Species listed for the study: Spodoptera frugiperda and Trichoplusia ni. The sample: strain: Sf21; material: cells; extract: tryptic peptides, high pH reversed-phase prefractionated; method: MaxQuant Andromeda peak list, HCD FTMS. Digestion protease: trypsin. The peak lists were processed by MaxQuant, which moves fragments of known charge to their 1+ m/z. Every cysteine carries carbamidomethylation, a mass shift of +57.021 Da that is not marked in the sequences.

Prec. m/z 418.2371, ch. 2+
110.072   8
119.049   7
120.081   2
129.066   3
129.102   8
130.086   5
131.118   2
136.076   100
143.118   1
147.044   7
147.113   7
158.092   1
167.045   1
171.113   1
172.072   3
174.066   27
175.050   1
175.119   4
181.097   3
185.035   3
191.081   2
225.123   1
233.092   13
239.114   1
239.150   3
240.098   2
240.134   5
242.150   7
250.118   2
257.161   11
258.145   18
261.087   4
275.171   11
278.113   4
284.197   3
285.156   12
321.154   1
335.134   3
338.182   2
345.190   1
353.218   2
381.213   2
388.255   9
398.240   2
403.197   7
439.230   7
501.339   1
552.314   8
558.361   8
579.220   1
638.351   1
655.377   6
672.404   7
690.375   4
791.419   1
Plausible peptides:
  YNGLIQK - confident, 99%
Modifications: none
Theoretical neutral mass: 834.4600 Da
Precursor error: -0.4 ppm
Intensity explained: 63%
Bonds covered: 6 of 6
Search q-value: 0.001
Observed mass: 834.460 Da
Order not fixed by the main ion series: none
Peaks accounted for:
y1-H2O 129.102
y1-NH3 130.086
immonium Y 136.076
int(GL-CO) 143.118
y1 147.113
int(GL) 171.113
int(NG) 172.072
int(IQ) 242.150
a2 250.118
y2-H2O 257.161
y2-NH3 258.145
b2-NH3 261.087
y2 275.171
b2 278.113
int(GLI) 284.197
int(NGL) 285.156
b3 335.134
y3 388.255
int(NGLI) 398.240
y4 501.339
y5 558.361
y6-NH3 655.377
y6 672.404